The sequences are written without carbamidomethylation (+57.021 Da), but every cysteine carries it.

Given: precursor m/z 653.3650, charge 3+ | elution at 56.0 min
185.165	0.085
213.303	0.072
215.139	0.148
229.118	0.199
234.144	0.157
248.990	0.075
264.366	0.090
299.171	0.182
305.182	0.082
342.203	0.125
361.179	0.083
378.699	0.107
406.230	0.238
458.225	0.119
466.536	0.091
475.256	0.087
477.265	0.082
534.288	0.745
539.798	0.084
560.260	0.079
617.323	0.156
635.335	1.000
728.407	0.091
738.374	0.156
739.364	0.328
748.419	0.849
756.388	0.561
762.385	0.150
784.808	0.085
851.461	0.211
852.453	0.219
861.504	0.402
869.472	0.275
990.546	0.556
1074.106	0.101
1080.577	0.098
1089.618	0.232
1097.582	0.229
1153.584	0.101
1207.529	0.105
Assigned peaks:
ion	m/z
y2 +SK	234.144
y3 +A	305.182
y4 +T	406.230
y5 +A	477.265
y6 +G	534.288
y7 +T	635.335
y8 +I	748.419
y9 +I	861.504
y10 +E	990.546
y11 +V	1089.618
b3 +QAV	299.171
b7	756.388
b8 +L	869.472
b10 +VE	1097.582
y7-H2O	617.323
b7-H2O	738.374
b7-NH3	739.364
b8-H2O	851.461
b8-NH3	852.453
internal-IT	215.139
internal-VE	229.118
internal-ELV	342.203
internal-ITNE	458.225
Assignment: QAVITNELVEIITGATASK - near certain
Formula: C85H148N22O30
Monoisotopic mass: 1957.0732 Da
Mass error: -0.0 ppm
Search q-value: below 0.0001
Protein: ATP synthase subunit gamma (CTHT_0057740, G0SCM3)
Position in protein: 278-296
Observed mass: 1957.073 Da
Stretches of unproven order: Q1-V3, I4-E7, S18-K19

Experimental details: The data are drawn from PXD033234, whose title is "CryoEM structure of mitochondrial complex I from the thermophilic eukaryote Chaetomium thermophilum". Sample from Thermochaetoides thermophila. Sample details: material: purified mitochondrial complex I. enzyme=trypsin. Instrument: Orbitrap Fusion Lumos, HCD.